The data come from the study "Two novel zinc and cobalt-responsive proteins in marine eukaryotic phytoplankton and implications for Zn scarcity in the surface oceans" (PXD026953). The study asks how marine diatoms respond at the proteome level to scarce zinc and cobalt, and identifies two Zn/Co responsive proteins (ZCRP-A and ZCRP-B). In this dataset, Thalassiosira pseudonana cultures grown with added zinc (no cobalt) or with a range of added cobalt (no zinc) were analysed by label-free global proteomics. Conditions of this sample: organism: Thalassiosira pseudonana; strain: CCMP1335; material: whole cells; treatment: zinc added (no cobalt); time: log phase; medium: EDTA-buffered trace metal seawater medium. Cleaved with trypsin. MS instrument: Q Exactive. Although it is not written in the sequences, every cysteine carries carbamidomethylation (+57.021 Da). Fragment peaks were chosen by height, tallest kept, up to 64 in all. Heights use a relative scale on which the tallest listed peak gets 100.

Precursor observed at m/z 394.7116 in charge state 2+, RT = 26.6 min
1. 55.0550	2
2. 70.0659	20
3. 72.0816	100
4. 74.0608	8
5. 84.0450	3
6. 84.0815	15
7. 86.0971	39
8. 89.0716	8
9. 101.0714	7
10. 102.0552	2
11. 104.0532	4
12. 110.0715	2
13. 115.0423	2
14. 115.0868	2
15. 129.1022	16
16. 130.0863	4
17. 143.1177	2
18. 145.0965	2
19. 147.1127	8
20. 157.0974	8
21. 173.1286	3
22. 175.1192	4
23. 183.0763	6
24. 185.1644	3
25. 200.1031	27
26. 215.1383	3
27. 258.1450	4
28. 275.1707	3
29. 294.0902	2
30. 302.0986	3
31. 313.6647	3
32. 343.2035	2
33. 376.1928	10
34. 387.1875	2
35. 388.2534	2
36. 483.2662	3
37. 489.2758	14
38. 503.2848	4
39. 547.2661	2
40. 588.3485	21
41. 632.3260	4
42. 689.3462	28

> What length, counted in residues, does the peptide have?
A total of 7 residues.

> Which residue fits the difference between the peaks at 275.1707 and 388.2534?
The residue matching the gap of 113.0827 is leucine or isoleucine (L/I), residue mass 113.0841.

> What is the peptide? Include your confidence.
VGEDIQK (prob. 98%)

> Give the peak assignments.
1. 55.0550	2 [unknown]
2. 70.0659	20 [unknown]
3. 72.0816	100 [imm(V)]
4. 74.0608	8 [unknown]
5. 84.0450	3 [imm(E-H2O)]
6. 84.0815	15 [imm(K-NH3)]
7. 86.0971	39 [imm(L/I)]
8. 89.0716	8 [unknown]
9. 101.0714	7 [imm(Q)]
10. 102.0552	2 [imm(E)]
11. 104.0532	4 [unknown]
12. 110.0715	2 [unknown]
13. 115.0423	2 [unknown]
14. 115.0868	2 [unknown]
15. 129.1022	16 [a2+]
16. 130.0863	4 [y1-NH3+]
17. 143.1177	2 [unknown]
18. 145.0965	2 [unknown]
19. 147.1127	8 [y1+]
20. 157.0974	8 [b2+]
21. 173.1286	3 [unknown]
22. 175.1192	4 [unknown]
23. 183.0763	6 [unknown]
24. 185.1644	3 [unknown]
25. 200.1031	27 [unknown]
26. 215.1383	3 [unknown]
27. 258.1450	4 [a3+]
28. 275.1707	3 [y2+]
29. 294.0902	2 [unknown]
30. 302.0986	3 [internal-GED]
31. 313.6647	3 [unknown]
32. 343.2035	2 [unknown]
33. 376.1928	10 [unknown]
34. 387.1875	2 [unknown]
35. 388.2534	2 [y3+]
36. 483.2662	3 [unknown]
37. 489.2758	14 [unknown]
38. 503.2848	4 [y4+]
39. 547.2661	2 [unknown]
40. 588.3485	21 [unknown]
41. 632.3260	4 [y5+]
42. 689.3462	28 [y6+]

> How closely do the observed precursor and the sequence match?
The computed m/z is 394.7111; the error is therefore +1.3 ppm.

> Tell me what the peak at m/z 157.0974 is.
The ion b2+ gives the peak at m/z 157.0974; it corresponds to the first 2 residues (VG), charge 1+.

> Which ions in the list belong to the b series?
b2.

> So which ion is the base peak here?
Ion imm(V) is the peak at m/z 72.0816: the immonium ion of valine.